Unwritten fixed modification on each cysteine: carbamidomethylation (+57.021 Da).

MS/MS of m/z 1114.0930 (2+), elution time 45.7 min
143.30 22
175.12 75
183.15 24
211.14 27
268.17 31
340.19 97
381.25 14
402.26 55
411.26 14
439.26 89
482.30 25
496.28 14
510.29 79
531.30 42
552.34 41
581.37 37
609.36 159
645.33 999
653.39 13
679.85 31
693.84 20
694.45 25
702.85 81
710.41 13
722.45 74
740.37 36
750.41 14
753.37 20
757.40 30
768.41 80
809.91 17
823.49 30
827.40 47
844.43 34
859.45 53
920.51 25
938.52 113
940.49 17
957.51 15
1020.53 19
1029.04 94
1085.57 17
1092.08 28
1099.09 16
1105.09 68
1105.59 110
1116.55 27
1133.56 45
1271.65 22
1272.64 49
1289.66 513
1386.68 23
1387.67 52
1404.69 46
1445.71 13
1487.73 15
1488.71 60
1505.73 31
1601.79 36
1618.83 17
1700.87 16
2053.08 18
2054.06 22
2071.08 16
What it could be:
  GLPLEVITN(deam)GFQISPEEARR (prob. 0.99)
Precursor error: +3.1 ppm
Intensity explained: 91%
Bond coverage: 15 of 19
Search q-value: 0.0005
Neutral mass: 2226.171 Da
Ion assignments:
y1	175.12
int. LP-CO	183.15
int. LP	211.14
b3	268.17
int. PLE	340.19
b4	381.25
y3	402.26
int. PLEV	439.26
a5	482.30
b5	510.29
y4	531.30
int. PLEVI	552.34
a6	581.37
b6	609.36
y11(2+)	645.33
int. PLEVIT	653.39
y12-H2O(2+)	693.84
a7	694.45
y12(2+)	702.85
b7	722.45
y6-NH3	740.37
y13(2+)	753.37
y6	757.40
y14(2+)	809.91
b8	823.49
y7-NH3	827.40
y7	844.43
y15(2+)	859.45
b9-H2O	920.51
b9	938.52
y8-NH3	940.49
y8	957.51
y18-NH3(2+)	1020.53
y18(2+)	1029.04
y9	1085.57
parent-H2O(2+)	1105.09
parent-NH3(2+)	1105.59
y11-H2O	1271.65
y11-NH3	1272.64
y11	1289.66
y12-H2O	1386.68
y12-NH3	1387.67
y12	1404.69
y13-H2O	1487.73
y13-NH3	1488.71
y13	1505.73
y14-NH3	1601.79
y14	1618.83
y15-NH3	1700.87
b19	2053.08

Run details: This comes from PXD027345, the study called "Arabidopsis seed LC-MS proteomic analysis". Derived from Arabidopsis thaliana. Freeze-dried seeds extracted in Tris/sucrose/KCl/MgCl2 buffer with cycloheximide and chloramphenicol; chloroform/methanol precipitation; tryptic digest; Oasis HLB SPE cleanup; nanoAcquity 2-D UPLC coupled to Q Exactive HF. Recorded for this sample: strain: Columbia-0; material: germinating seeds; genotype: wild type; extract: total protein, chloroform/methanol precipitation, tryptic digest. The digesting enzyme was trypsin. Instrument: Q Exactive HF (fragmentation by HCD).